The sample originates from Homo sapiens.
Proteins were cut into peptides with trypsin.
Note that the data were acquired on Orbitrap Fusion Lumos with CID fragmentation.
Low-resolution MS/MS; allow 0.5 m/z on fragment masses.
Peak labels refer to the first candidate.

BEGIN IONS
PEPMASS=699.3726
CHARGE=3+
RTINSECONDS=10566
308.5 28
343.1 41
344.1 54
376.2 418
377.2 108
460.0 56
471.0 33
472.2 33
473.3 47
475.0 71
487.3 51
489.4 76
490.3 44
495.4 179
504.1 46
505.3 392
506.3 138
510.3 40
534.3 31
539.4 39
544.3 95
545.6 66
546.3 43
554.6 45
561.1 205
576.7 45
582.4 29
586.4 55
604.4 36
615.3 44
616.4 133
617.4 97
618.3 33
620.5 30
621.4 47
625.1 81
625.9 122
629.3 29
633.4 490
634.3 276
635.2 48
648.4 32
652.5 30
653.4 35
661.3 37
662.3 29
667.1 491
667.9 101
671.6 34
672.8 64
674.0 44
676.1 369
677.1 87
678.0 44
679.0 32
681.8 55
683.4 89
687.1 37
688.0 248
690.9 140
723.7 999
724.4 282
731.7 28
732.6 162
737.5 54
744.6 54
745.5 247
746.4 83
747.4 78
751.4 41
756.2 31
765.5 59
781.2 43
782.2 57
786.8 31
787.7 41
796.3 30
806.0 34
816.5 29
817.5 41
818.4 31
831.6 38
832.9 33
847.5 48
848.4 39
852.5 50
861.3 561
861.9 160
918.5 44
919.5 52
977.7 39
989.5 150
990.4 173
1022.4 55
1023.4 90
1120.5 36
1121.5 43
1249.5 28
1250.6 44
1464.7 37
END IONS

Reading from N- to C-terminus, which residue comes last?
Residue: lysine (K).

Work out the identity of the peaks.
- 723.7: b(11)-H2O++
- 861.3: b(13)++
- 667.1: b(10)-H2O++
- 633.4: y(3)
- 376.2: y(1)
- 505.3: y(2)
- 676.1: b(10)++
- 561.1: b(8)++
- 495.4: b(7)++
- 732.6: b(11)++
- 989.5: b(7)
- 506.3: y(2) M+1
- 616.4: b(9)-H2O++ or y(3)-NH3
- 377.2: y(1) M+1
- 544.3: b(3)-NH3
- 746.4: y(4)
- 625.1: b(9)++
- 847.5: y(5)
- 615.3: y(3)-H2O
- 918.5: b(6)
- 1120.5: b(8)
- 1249.5: b(9)

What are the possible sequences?
[TMT6plex]-AM[Oxidation]LDELAMETLQEK[TMT6plex]
Confidence: 0.99

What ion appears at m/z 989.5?
m/z 989.5 is assigned as b(7), that is, the first 7 residues (AMLDELA), charge 1+.

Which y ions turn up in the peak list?
y1, y2, y3, y4 and y5.

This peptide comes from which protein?
GRIP1-associated protein 1 (GRIPAP1, Q4V328), residues 431 to 444.

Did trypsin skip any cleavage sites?
None were missed.